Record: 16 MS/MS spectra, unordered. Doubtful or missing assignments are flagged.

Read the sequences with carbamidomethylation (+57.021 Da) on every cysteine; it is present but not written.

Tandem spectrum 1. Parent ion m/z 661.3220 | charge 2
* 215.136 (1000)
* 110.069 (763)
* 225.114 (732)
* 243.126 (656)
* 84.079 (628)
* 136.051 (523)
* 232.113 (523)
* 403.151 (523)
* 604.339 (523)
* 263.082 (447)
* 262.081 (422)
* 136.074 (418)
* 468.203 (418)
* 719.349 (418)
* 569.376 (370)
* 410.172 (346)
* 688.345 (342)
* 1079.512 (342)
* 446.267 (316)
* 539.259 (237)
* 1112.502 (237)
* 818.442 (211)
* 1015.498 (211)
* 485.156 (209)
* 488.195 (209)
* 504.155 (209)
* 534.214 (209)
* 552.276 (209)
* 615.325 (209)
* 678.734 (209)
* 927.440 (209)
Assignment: ELTCVDSAELGK (0.90)
Modifications: only the fixed ones
Precursor error: +4.8 ppm
Intensity explained: 27%
Order not shown by the fragments: E1-L2, T3-C4, S7-A8, E9-K12
Fragment annotation: a2 215.136; int. DSAE 403.151; y4 446.267; y6 604.339; y7 719.349; y8 818.442; y10 1079.512

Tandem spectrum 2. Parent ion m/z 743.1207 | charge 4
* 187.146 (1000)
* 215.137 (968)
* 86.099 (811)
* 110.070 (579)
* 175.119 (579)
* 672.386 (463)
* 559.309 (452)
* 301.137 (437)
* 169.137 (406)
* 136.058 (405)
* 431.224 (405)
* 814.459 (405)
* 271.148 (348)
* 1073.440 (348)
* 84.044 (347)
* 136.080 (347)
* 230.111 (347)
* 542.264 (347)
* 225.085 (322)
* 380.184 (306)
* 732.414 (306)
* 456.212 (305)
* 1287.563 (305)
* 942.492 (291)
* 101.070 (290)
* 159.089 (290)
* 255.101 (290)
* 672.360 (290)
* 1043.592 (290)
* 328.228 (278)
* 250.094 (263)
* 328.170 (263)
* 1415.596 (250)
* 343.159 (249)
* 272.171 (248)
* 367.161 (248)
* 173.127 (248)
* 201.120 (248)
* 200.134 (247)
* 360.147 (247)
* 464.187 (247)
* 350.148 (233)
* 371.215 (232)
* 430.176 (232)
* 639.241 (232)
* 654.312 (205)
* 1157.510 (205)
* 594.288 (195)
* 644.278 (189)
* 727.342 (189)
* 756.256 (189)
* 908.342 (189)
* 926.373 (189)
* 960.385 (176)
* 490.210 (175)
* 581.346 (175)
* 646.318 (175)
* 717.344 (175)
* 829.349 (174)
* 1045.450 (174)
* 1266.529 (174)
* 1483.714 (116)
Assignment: TLLMDEQDHGFPVSGDALTQAAIQAANR (0.90)
Modifications: none
Precursor error: +6.3 ppm
Intensity explained: 35%
Order not shown by the fragments: T1-L2, M4-F11, P12-V13, S14-Q20, I23-N27
Fragment annotation: imm. E-H2O 84.044; imm. L/I 86.099; imm. H 110.070; y1 175.119; a2 187.146; b2 215.137; b3 328.228; int. PVSGD 456.212; y5-NH3 542.264; b11^2 644.278; y6 672.386; y8 814.459; b11 1287.563; b13 1483.714

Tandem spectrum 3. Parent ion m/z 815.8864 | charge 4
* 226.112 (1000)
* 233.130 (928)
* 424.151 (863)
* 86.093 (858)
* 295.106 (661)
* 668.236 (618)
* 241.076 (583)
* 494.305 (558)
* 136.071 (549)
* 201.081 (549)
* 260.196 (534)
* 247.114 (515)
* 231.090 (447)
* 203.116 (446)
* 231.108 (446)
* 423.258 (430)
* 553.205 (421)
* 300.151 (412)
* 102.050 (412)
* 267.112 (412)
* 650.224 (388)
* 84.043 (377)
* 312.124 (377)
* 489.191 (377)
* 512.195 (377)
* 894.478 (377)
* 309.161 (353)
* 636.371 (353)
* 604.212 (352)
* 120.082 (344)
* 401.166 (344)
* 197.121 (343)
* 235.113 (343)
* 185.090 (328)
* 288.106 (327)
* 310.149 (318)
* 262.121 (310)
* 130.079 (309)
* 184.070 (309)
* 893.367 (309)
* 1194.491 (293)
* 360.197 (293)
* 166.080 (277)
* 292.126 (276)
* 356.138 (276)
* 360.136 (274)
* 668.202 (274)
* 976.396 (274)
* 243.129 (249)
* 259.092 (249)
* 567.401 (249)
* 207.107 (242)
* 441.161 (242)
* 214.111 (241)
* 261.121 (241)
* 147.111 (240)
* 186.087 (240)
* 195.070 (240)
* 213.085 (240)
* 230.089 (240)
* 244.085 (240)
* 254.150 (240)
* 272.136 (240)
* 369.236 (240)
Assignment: M[Oxidation]FEEDPQTEAIVM[Oxidation]IGEIGGSAEEEAAAYIK (0.90)
Modifications: oxidation on M1 and oxidation on M13
Precursor error: +11.5 ppm
Intensity explained: 26%
Order not shown by the fragments: M1-F2, P6-E24
Fragment annotation: imm. F 120.082; y1 147.111; y2 260.196; a2 267.112; b2 295.106; int. IVM[Oxidation] 360.197; int. EEAA 401.166; y3 423.258; b3 424.151; y4 494.305; b4 553.205; y6 636.371; b5-H2O 650.224; b5 668.236

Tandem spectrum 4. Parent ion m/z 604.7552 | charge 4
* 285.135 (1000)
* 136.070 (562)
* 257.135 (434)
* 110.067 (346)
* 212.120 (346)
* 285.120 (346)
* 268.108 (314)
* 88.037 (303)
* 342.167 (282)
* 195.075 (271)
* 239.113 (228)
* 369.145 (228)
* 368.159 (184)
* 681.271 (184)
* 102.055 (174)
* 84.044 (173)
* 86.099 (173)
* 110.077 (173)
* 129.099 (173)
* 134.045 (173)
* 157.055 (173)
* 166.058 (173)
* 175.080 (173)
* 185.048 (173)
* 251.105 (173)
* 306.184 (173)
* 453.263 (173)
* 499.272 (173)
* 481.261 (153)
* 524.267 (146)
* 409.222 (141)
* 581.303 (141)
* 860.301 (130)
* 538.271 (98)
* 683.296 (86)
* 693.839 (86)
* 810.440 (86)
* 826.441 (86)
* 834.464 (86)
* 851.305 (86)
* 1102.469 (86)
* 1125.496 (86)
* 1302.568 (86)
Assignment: FHTLSGGKPQM[Oxidation]EGADDYTESDD (0.60)
Fragment annotation: imm. E-H2O 84.044; imm. L/I 86.099; imm. E 102.055; y1 134.045; a2 257.135; b2 285.135; b4-H2O 481.261; b4 499.272; b13^2 693.839; b8-H2O 810.440

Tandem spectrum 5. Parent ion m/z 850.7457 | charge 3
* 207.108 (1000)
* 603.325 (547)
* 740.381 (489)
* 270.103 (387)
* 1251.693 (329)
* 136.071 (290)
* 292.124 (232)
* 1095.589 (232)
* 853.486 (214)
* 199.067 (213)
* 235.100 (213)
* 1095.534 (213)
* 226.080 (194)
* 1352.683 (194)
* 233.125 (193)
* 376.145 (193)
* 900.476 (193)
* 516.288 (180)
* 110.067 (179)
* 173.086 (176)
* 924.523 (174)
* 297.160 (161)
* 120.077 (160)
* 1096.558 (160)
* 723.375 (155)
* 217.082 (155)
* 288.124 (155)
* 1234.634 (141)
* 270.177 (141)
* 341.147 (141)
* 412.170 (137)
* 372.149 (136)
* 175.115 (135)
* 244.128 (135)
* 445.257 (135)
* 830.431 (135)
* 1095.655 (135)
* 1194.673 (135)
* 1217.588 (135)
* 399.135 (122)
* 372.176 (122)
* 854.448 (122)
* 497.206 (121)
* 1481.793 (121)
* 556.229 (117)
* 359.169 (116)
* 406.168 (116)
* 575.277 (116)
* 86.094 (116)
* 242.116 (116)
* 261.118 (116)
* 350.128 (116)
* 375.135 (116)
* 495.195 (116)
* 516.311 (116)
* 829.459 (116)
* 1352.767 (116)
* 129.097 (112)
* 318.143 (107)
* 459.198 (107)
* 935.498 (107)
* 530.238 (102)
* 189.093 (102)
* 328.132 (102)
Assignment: SFDTAAAYQNETGVGNALHSAGVNR (0.90)
Modifications: none
Precursor error: +10.1 ppm
Intensity explained: 17%
Order not shown by the fragments: S1-D3, T4-E11, T12-L18, G22-R25
Fragment annotation: imm. L/I 86.094; b3 350.128; y4 445.257; y5 516.288; y6 603.325; y7 740.381; y13-NH3 1234.634; y14 1352.683

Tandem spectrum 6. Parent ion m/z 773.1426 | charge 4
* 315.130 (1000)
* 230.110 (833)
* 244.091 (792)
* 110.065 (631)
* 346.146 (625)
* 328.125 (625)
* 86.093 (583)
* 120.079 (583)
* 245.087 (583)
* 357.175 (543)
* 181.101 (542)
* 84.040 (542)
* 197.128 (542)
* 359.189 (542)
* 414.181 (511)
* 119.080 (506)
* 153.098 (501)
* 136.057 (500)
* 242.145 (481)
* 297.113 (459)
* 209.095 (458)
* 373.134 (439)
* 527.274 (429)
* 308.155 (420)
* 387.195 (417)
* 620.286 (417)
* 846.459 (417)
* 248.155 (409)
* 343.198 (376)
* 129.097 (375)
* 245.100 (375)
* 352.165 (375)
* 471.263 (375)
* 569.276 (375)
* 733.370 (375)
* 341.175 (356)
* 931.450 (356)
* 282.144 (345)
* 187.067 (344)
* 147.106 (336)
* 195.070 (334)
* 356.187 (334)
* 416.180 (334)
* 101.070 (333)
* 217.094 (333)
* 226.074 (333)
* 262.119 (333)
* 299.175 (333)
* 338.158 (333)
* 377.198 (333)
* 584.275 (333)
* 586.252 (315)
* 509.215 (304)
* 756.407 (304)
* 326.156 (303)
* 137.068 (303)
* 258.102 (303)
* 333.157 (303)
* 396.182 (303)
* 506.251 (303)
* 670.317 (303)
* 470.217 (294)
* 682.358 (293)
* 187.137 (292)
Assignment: TQLQDAVPM[Oxidation]TLGQEFHAFNVLLNEETK (0.90)
Modifications: oxidation on M9
Precursor error: +7.7 ppm
Intensity explained: 18%
Order not shown by the fragments: T1-Q2, D5-V20, E25-K27
Fragment annotation: imm. Q 101.070; imm. F 120.079; b2 230.110; b3 343.198; y3-H2O 359.189; y3 377.198; b4 471.263; y4 506.251; y5 620.286; y6 733.370; y7 846.459

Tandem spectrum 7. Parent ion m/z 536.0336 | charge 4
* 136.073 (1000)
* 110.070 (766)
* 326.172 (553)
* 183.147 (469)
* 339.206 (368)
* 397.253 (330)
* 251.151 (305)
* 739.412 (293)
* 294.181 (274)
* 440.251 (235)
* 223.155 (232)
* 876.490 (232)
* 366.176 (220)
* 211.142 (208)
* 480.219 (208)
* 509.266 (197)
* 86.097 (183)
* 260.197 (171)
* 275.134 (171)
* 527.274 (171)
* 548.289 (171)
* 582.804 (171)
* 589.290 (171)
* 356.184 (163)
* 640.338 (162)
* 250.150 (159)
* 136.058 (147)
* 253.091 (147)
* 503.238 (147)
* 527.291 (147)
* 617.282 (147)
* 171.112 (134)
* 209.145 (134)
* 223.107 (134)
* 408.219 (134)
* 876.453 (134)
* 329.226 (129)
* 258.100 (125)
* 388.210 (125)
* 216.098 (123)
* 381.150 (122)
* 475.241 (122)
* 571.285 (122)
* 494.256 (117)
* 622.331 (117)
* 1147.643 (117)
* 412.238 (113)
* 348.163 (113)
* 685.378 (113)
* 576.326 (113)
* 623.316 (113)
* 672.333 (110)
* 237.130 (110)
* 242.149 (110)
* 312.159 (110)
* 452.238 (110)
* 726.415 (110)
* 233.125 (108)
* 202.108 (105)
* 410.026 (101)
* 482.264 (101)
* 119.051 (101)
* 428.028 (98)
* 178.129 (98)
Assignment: TPLQSYPLDIHHVQDHLK (0.90)
Modifications: none
Precursor error: -0.6 ppm
Intensity explained: 49%
Order not shown by the fragments: T1-Q4, Y6-P7, L8-H11, Q14-D15, L17-K18
Fragment annotation: imm. L/I 86.097; imm. H 110.070; imm. Y 136.073; a2 171.112; y2 260.197; b3-H2O 294.181; y5-NH3^2 312.159; int. PLD 326.172; int. DIH 366.176; int. QDH 381.150; int. IHH 388.210; y3 397.253; b4 440.251; y11^3 452.238; int. HVQD 480.219; b5-H2O 509.266; b5 527.274; int. PLQSY 589.290; y5-H2O 622.331; y5-NH3 623.316; y5 640.338; b6-H2O 672.333; y6 739.412; y7 876.453

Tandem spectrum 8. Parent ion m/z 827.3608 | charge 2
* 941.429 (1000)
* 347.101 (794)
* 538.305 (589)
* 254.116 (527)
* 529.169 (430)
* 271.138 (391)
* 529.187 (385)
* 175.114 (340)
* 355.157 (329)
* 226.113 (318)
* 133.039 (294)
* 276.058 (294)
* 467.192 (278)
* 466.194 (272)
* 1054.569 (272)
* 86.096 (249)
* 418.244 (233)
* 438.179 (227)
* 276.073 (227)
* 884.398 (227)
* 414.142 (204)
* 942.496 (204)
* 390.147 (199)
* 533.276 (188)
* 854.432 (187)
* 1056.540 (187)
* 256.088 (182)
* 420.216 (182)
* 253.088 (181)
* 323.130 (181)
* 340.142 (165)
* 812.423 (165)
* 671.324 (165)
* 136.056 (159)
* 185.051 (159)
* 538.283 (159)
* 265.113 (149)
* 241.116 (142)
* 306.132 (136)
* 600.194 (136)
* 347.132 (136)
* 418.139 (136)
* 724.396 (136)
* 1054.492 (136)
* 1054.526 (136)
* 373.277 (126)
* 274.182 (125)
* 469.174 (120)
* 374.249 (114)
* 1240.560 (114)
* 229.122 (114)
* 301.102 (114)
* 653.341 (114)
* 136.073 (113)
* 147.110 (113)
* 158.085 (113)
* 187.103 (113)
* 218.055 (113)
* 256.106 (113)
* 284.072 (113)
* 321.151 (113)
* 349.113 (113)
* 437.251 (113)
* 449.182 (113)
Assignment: [Gln->pyro-Glu]-QAACDALGCADTYVR (0.99)
Modifications: cyclisation to pyroglutamate on the N-terminus
Precursor error: +8.9 ppm
Intensity explained: 34%
Order not shown by the fragments: Q1-A3, C9-D11, Y13-R15
Fragment annotation: imm. L/I 86.096; imm. Y 136.073; b3 254.116; int. ACD 347.101; b4 414.142; int. AACD 418.139; y3-NH3 420.216; y3 437.251; b5 529.169; y4 538.305; y7 884.398; y8 941.429; y9 1054.492; y11 1240.560

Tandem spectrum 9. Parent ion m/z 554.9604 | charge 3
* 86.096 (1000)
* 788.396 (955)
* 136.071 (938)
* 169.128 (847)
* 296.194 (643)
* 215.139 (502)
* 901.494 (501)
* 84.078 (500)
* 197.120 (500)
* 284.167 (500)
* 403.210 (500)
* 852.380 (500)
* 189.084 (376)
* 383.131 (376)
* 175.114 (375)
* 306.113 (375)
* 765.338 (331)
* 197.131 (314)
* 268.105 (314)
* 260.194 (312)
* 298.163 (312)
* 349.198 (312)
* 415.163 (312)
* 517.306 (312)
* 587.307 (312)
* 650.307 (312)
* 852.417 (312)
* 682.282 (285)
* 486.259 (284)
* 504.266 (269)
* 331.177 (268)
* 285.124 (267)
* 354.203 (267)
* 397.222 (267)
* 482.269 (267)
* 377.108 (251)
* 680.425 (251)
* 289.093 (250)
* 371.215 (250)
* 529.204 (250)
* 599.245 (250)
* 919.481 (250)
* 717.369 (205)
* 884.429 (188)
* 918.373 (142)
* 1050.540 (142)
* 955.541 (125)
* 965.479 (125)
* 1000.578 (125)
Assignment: STLTPVVISNM[Oxidation]DEIK (0.90)
Modifications: oxidation on M11
Precursor error: +2.9 ppm
Intensity explained: 22%
Order not shown by the fragments: S1-T2, L3-T4, P5-V7, N10-M11, D12-E13, I14-K15
Fragment annotation: imm. L/I 86.096; b2 189.084; y2 260.194; b4 403.210; b5-H2O 482.269; y4-H2O 486.259; y4 504.266; y6 765.338; y7 852.380; y8 965.479

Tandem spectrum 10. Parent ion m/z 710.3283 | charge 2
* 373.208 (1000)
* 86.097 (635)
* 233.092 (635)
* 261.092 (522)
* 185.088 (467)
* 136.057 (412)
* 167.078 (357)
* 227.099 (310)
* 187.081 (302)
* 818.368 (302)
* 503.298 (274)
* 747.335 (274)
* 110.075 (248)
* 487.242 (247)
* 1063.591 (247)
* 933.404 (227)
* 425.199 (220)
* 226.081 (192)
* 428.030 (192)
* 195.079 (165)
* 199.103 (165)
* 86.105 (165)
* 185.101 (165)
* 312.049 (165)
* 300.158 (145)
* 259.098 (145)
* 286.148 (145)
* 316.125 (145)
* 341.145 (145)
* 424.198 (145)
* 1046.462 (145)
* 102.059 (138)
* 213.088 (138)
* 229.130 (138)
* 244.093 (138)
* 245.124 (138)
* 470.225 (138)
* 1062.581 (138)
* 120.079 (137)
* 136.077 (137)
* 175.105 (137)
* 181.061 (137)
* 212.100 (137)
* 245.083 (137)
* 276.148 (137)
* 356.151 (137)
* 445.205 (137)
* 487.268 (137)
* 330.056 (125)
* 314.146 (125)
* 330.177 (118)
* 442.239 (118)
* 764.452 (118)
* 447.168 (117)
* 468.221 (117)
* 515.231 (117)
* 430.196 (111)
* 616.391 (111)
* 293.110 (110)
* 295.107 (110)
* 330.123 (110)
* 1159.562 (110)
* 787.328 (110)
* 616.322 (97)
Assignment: EMLLDAMENPEK (0.99)
Modifications: none
Precursor error: -0.1 ppm
Intensity explained: 33%
Order not shown by the fragments: E1-M2, L3-D5, M7-E8, P10-K12
Fragment annotation: imm. L/I 86.097; a2 233.092; b2 261.092; int. ENP 341.145; y3 373.208; y4-NH3 470.225; y4 487.242; y9-NH3^2 515.231; y6 747.335; y7 818.368; b8 933.404; y10 1159.562

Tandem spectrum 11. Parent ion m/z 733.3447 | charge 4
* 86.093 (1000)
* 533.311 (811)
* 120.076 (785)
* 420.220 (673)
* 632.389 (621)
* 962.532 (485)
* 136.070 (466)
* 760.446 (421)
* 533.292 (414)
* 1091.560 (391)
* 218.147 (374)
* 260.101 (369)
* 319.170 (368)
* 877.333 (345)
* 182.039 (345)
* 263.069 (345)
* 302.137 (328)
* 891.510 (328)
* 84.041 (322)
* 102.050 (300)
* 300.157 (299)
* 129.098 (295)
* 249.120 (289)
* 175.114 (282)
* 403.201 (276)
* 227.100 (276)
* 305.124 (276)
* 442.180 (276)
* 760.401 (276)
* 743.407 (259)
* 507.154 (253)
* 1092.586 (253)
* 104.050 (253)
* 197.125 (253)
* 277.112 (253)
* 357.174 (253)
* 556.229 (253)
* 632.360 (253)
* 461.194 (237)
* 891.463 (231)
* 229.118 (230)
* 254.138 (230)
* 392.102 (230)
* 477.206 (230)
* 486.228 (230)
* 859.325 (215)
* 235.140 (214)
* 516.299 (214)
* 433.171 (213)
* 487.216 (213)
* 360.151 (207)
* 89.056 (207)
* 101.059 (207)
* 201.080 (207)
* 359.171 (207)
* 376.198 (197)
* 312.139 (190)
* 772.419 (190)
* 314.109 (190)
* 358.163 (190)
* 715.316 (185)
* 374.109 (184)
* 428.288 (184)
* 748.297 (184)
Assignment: DM[Oxidation]EDLQEFETLASSAGVEAMQVITGSR (0.90)
Modifications: oxidation on M2
Precursor error: +6.0 ppm
Intensity explained: 28%
Order not shown by the fragments: D1-M2, E3-E7, F8-V17, E18-A19, Q21-V22, G25-R27
Fragment annotation: imm. M 104.050; b2 263.069; int. VEA 300.157; y3 319.170; int. EDL 358.163; b3-H2O 374.109; y4-NH3 403.201; y4 420.220; y5 533.311; b5-CH4SO 556.229; y7-NH3 743.407; y7 760.446; b7-H2O 859.325; b7 877.333; y8 891.463; y10 1091.560

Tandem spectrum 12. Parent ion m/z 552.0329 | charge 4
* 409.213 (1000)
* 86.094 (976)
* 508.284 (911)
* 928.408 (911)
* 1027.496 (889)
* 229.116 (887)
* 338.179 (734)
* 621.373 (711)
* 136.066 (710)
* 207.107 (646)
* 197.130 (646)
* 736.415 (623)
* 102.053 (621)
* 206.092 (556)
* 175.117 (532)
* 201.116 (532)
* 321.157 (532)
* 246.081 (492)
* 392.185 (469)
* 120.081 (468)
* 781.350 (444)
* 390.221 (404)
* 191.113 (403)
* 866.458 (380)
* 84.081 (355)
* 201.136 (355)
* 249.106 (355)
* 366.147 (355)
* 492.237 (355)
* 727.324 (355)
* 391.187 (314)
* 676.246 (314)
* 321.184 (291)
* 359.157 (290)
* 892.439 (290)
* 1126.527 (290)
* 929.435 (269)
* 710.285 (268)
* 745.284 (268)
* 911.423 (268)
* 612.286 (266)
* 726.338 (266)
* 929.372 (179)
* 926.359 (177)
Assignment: FAQQHNMAVVTIEDLVAYR (0.99)
Modifications: none
Precursor error: -1.1 ppm
Intensity explained: 49%
Order not shown by the fragments: F1-H5, M7-A8, T11-D14
Fragment annotation: imm. L/I 86.094; imm. E 102.053; imm. F 120.081; y1 175.117; int. DL 229.116; y2-NH3 321.157; y2 338.179; y3-NH3 392.185; y3 409.213; y4 508.284; b5 612.286; y5 621.373; b6 726.338; b8 928.408; b9 1027.496; b10 1126.527

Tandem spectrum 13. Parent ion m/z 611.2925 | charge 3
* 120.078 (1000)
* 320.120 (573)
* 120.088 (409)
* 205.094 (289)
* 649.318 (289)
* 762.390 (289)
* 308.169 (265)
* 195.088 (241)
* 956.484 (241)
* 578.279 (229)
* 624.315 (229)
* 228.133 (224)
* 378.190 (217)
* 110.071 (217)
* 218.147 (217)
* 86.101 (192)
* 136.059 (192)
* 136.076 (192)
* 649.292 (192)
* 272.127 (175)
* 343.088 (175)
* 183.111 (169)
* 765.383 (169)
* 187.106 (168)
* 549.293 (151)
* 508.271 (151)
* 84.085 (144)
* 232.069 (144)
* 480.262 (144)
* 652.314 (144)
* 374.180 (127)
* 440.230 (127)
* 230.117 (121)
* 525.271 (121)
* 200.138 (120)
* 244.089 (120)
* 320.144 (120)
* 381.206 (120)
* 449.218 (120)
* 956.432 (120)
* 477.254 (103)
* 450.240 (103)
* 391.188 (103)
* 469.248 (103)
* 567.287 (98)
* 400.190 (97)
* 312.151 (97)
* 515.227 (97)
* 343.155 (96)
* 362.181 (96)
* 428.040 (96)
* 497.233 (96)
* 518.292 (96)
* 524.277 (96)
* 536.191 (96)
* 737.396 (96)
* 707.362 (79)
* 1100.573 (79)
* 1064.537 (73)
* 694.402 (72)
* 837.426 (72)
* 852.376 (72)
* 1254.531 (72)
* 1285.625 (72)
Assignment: FGDVGADTLGHIAEACAK (0.90)
Modifications: only the fixed ones
Precursor error: -0.8 ppm
Intensity explained: 35%
Order not shown by the fragments: F1-G2, V4-A6, D7-H11, A13-E14, A15-C16, A17-K18
Fragment annotation: imm. H 110.071; imm. F 120.078; y2-H2O 200.138; b2 205.094; y2 218.147; int. VGA 228.133; int. GAD 244.089; int. LGH 308.169; b3 320.120; int. DVGA 343.155; y4 449.218; y6 649.292; y7 762.390; y12 1285.625

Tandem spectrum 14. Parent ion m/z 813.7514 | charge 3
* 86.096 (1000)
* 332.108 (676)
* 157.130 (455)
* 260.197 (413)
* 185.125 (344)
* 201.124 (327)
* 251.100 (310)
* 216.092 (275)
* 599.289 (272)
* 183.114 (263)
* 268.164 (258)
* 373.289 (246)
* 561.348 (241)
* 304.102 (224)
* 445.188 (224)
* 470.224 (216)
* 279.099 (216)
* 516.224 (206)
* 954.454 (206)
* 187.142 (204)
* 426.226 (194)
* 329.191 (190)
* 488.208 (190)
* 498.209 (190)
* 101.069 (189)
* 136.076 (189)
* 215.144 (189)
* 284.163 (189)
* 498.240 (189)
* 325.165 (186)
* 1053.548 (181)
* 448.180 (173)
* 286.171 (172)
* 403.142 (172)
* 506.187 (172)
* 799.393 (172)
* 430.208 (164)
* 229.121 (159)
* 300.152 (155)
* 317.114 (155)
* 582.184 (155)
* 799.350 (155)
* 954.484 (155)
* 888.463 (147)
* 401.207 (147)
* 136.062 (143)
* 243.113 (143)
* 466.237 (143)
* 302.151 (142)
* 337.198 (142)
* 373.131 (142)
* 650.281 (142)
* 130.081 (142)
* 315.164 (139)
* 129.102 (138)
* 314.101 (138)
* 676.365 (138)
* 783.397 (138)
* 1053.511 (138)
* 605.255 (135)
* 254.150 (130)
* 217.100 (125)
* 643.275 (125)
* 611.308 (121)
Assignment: AITDDIATLSAVSQVDYDGMILK (0.90)
Modifications: none
Precursor error: +3.0 ppm
Intensity explained: 46%
Order not shown by the fragments: A1-I2, I6-Q14, D16-Y17, G19-M20, L22-K23
Fragment annotation: imm. L/I 86.096; imm. Q 101.069; y1-H2O 129.102; imm. Y 136.076; a2 157.130; b2 185.125; y3^2 187.142; y2 260.197; b3-H2O 268.164; b3 286.171; int. DIA 300.152; int. GMI 302.151; int. VSQ 315.164; int. TDD 332.108; b4 401.207; int. ITDD 445.188; b5-H2O 498.209; b5 516.224; y5 561.348; b6-H2O 611.308; y6 676.365; b8-H2O 783.397; y8 954.454; y9 1053.511

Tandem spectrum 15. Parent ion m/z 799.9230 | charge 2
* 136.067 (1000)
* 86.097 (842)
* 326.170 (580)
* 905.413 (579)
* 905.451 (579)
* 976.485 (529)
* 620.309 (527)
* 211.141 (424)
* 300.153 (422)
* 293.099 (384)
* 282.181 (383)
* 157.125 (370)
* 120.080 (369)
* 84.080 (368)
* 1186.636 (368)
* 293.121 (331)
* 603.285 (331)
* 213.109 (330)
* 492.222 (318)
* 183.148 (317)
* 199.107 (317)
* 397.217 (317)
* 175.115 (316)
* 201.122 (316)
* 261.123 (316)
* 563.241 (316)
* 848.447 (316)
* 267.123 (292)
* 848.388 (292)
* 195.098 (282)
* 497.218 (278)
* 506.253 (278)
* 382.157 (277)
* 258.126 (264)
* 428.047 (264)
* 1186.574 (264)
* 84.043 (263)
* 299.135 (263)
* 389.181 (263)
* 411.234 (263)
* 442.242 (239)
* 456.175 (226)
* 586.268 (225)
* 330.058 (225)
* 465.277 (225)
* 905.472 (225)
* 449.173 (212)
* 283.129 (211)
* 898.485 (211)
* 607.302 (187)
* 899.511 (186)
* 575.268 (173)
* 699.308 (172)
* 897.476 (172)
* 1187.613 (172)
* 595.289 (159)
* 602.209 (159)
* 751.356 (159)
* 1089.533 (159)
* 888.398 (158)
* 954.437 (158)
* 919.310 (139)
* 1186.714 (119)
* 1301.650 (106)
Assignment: IAIDPLAGPMPYQGR (0.90)
Modifications: none
Precursor error: +1.7 ppm
Intensity explained: 19%
Order not shown by the fragments: I1-I3, D4-P5, G8-P9, P11-R15
Fragment annotation: imm. Q-NH3 84.043; imm. L/I 86.097; y5-NH3 603.285; y5 620.309; y6 751.356; y8-NH3 888.398; y8 905.413; y9 976.485; y10 1089.533; y12 1301.650

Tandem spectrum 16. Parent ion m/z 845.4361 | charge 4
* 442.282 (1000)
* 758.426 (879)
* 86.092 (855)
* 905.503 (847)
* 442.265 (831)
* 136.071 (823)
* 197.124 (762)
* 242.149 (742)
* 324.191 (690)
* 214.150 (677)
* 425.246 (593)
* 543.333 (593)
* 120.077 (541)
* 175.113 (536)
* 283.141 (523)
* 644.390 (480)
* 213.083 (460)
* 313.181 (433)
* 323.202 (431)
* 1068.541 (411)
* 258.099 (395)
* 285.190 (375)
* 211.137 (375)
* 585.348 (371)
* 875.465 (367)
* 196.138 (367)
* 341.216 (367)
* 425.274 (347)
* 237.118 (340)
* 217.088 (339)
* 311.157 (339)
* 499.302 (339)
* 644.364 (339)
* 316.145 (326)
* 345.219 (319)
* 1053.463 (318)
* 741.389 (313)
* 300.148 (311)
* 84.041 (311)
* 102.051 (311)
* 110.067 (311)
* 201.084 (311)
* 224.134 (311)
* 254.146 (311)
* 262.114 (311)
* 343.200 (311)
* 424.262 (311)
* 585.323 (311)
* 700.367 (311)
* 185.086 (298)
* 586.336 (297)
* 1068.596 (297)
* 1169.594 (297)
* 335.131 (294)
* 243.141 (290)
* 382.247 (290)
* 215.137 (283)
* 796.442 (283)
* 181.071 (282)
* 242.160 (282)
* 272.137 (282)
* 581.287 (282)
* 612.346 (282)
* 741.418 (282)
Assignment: QLVAEGIAAIQCGAFHNTTGGLTYFNTTPLGR (0.90)
Modifications: only the fixed ones
Precursor error: +9.7 ppm
Intensity explained: 27%
Order not shown by the fragments: Q1-L2, A4-L22, Y24-F25, L30-R32
Fragment annotation: b2 242.149; b3-H2O 323.202; b3-NH3 324.191; b3 341.216; y3 345.219; y4-NH3 425.246; y4 442.282; y5 543.333; b6-NH3 581.287; y6 644.364; y7-NH3 741.389; y7 758.426; y9 1068.541; y10 1169.594

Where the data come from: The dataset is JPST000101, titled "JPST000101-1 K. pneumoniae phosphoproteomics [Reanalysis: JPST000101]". Material from Klebsiella pneumoniae was analysed. Proteins were digested with trypsin. Note that the instrument was TripleTOF 5600.